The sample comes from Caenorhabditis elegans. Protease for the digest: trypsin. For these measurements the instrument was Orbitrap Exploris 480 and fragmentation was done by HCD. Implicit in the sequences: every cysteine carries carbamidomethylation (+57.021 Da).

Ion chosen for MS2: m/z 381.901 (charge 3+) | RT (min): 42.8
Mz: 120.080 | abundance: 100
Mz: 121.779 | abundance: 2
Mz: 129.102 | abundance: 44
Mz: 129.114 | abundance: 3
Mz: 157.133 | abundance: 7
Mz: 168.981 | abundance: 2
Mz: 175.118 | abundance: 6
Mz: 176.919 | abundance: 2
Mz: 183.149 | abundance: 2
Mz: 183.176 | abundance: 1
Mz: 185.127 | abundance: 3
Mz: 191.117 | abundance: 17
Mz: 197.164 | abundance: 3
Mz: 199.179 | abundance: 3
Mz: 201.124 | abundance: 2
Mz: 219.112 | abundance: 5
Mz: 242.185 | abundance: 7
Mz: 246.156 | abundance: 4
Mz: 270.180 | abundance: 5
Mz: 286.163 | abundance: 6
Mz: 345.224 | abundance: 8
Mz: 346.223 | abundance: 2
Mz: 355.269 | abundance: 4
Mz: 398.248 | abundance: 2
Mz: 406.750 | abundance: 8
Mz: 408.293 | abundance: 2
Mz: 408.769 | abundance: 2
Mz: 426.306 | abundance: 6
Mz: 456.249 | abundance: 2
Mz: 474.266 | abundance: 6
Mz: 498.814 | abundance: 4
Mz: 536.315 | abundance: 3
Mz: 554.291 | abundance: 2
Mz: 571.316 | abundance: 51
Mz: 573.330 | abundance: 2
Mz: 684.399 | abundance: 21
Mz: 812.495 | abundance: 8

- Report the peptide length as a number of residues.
  10 residues.

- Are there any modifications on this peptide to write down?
  No.

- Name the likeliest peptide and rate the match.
  FAIKLPEVAR
Confidence in the match: confident

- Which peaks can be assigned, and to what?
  [(120.080, "imm(F)"), (129.114, "imm(R)"), (157.133, "AI-CO internal"), (175.118, "y1"), (185.127, "AI internal"), (191.117, "a2"), (219.112, "b2"), (242.185, "IK internal"), (246.156, "y2"), (286.163, "y5++"), (345.224, "y3"), (355.269, "IKL internal"), (406.750, "y7++"), (426.306, "AIKL internal"), (474.266, "y4"), (498.814, "y9++"), (554.291, "y5-NH3"), (571.316, "y5"), (684.399, "y6"), (812.495, "y7")]

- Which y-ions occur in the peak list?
  y1, y2, y3, y4, y5, y6, y7 and y9.